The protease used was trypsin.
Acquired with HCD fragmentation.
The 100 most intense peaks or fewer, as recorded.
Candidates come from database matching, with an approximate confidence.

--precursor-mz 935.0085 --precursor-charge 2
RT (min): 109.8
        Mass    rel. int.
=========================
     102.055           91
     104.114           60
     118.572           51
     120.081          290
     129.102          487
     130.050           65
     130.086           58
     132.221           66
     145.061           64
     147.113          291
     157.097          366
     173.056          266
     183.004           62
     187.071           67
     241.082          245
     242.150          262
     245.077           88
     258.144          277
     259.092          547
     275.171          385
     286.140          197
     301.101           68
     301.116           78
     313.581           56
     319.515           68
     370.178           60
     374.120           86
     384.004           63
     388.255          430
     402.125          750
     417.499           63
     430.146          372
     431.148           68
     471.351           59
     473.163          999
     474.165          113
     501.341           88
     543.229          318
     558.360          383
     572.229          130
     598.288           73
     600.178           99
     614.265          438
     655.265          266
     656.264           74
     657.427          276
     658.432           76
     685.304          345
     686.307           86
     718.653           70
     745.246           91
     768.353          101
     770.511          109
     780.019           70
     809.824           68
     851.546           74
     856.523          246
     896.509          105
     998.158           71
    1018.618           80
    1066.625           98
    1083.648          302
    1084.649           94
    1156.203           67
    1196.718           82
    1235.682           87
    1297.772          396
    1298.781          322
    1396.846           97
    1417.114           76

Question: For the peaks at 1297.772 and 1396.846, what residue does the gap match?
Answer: Subtraction gives 99.074, which matches the residue mass of valine (V) (99.068).

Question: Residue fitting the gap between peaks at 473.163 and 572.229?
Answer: The observed gap, 99.066, agrees with the residue mass of valine (V), 99.068.

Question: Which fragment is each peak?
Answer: y1 +K = 147.113 | y2 +Q = 275.171 | y3 +I = 388.255 | y4 +L = 501.341 | y7 +LNQ = 856.523 | y9 +QV = 1083.648 | y11 +TI = 1297.772 | y12 +V = 1396.846 | b1 +(carb)-E = 173.056 | b3 +ND = 402.125 | b4 +A = 473.163 | b5 +V = 572.229 | y1-H2O = 129.102 | y1-NH3 = 130.086 | y2-NH3 = 258.144 | y9-NH3 = 1066.625 | b6-H2O = 655.265 | b7-H2O = 768.353 | a1 = 145.061 | int(DA) = 187.071 | int(IQ) = 242.150 | int(DAV) = 286.140 | int(NDA) = 301.116 | immonium E = 102.055 | b4 13C = 474.165 | b6-H2O 13C = 656.264 | y9 13C = 1084.649 | y11 13C = 1298.781

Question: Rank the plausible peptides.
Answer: (carb)-ENDAVTIQVLNQLIQK 99%

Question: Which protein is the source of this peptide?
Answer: Vacuolar protein sorting-associated protein 35 (VPS35, Q96QK1), residues 734 to 749.

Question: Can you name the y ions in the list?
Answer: y1, y2, y3, y4, y7, y9, y11 and y12.

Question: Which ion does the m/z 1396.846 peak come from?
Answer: m/z: 1396.846 | Ion: y12 | Description: the last 12 residues (VTIQVLNQLIQK), charge 1+

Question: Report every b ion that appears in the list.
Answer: b1, b3, b4 and b5.